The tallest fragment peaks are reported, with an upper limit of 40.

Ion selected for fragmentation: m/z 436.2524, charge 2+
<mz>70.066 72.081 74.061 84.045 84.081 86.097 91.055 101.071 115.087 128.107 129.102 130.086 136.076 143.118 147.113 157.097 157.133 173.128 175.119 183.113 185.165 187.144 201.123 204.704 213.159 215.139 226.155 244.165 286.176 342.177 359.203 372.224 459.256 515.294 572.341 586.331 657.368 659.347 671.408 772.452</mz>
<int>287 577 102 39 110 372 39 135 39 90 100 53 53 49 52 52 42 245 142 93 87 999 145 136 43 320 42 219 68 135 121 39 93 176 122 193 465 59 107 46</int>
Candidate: TLAAGVPSR
Estimated probability: 75%
Neutral mass: 870.490 Da
Matched peaks: 175.119 y1, 359.203 y3, 515.294 y5, 586.331 y6, 657.368 y7, 215.139 b2, 286.176 b3, 342.177 y3-NH3, 74.061 a1, 187.144 a2, 129.102 internal GV-CO, 157.097 internal GV, 70.066 imm P, 72.081 imm V, 86.097 imm L/I

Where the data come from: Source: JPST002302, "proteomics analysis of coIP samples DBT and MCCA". The analysed material came from Mus musculus. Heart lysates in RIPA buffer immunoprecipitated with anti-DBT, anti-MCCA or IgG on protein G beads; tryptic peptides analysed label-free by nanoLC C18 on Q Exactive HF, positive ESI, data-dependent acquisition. Sample conditions: genotype: wild type; treatment: IgG control pull-down. Cleaved with trypsin. Peptides were fragmented with HCD.